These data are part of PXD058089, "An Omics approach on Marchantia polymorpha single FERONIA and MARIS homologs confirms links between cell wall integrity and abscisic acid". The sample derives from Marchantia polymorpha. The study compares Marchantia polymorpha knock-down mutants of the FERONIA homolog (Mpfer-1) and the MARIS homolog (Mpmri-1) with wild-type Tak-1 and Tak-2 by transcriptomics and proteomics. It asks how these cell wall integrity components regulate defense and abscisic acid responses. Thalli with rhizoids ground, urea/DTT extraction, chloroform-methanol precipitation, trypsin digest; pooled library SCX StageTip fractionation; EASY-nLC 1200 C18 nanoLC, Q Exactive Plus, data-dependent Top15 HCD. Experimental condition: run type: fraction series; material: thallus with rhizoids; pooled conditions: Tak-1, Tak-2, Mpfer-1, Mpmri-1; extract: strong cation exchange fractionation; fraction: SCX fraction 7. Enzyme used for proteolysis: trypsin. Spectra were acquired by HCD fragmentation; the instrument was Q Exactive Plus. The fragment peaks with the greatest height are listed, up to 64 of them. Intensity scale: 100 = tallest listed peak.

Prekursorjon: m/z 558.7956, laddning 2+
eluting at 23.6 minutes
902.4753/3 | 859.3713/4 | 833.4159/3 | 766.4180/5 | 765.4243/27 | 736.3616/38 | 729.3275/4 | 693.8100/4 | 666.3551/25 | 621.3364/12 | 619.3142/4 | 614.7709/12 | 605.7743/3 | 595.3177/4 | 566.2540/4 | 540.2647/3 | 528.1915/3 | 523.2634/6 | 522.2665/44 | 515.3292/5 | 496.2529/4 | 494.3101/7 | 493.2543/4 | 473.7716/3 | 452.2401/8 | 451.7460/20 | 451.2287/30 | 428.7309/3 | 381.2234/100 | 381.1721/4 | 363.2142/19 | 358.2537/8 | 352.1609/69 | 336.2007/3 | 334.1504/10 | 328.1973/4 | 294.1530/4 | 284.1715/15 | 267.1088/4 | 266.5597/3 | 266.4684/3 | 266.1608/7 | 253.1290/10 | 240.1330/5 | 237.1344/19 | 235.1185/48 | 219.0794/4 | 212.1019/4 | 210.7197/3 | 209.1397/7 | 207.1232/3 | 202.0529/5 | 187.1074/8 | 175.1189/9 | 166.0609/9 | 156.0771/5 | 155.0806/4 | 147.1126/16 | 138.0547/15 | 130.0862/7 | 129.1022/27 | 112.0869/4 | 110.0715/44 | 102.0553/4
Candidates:
  DVHVAVDPHK: 99%
Modifications: none
Calculated monoisotopic mass: 1115.5724 Da
Matched intensity: 76%
Bond coverage: 8 of 9
From protein: U1-type domain-containing protein (AXG93_2035s1540, A0A176VPC7)
Protein's organism: Marchantia polymorpha
Neutral mass: 1115.577 Da
Order taken from the database: D1-V2
Fragment assignments: immonium H = 110.07, y1-18 = 129.10, y1-17 = 130.09, y1 = 147.11, a2 = 187.11, internal PH-28 = 207.12, internal VH-28 = 209.14, internal PH = 235.12, internal VH = 237.13, y2-18 = 266.16, y2 = 284.17, b3-18 = 334.15, internal VHV = 336.20, b3 = 352.16, y3-18 = 363.21, y3 = 381.22, b4 = 451.23, y8^2 = 451.75, y4 = 496.25, b5 = 522.27, y5 = 595.32, b6 = 621.34, y6 = 666.36, b7 = 736.36, y7 = 765.42, b8 = 833.42, y8 = 902.48